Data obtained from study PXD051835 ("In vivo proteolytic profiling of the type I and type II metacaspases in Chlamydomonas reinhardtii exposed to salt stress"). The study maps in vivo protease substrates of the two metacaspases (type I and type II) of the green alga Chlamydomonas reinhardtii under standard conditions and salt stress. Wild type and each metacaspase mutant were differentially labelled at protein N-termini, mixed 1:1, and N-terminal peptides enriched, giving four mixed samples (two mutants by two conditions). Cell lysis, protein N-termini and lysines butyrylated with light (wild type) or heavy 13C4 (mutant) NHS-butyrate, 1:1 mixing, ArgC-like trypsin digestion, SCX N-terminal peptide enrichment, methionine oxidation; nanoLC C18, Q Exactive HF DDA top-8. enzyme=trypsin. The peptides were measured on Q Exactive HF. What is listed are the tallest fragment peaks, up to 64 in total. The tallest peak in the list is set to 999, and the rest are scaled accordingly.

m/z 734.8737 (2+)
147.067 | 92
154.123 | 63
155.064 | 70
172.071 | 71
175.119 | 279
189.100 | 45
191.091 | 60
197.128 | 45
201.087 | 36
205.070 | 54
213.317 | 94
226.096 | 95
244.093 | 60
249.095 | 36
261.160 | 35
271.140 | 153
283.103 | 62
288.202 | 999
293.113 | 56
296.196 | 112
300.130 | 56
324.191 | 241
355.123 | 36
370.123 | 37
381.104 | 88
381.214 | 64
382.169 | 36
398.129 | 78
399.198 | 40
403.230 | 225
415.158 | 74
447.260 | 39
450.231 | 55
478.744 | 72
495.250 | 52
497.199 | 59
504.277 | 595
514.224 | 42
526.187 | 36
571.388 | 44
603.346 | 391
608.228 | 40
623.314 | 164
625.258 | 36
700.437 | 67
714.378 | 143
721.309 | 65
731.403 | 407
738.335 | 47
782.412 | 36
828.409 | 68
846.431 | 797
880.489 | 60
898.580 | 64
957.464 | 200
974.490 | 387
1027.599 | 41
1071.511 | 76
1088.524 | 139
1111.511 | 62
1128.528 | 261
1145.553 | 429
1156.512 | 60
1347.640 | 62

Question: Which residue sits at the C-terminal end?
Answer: R, arginine.

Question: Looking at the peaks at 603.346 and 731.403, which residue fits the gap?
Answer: They sit 128.057 apart, and that matches glutamine (Q) (residue mass 128.059).

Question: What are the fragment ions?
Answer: y1 175.119; y2 288.202; y3 403.230; y4 504.277; y5 603.346; y6 731.403; y7 846.431; y8 974.490; y9 1088.524; y10 1145.553; b3 324.191; b4 381.214; b6 623.314; b7 738.335; y6-17 714.378; y8-17 957.464; y8-18^2 478.744; y9-17 1071.511; y10-17 1128.528; b7-17 721.309; a2 197.128; a3 296.196; internal GN 172.071; internal QD 244.093; internal VGN 271.140; internal GNQ 300.130; internal VGNQ 399.198; internal GNQD 415.158

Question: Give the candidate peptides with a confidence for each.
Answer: (pyro)-QLVGNQDQVTDLR, very high, 99%

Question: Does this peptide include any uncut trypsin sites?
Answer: Count: 0.

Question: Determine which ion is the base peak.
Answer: The signal at m/z 288.202 corresponds to y2, namely the last 2 residues (LR), charge 1+.

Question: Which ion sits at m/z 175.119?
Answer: m/z 175.119: y1, the last residue (R), charge 1+.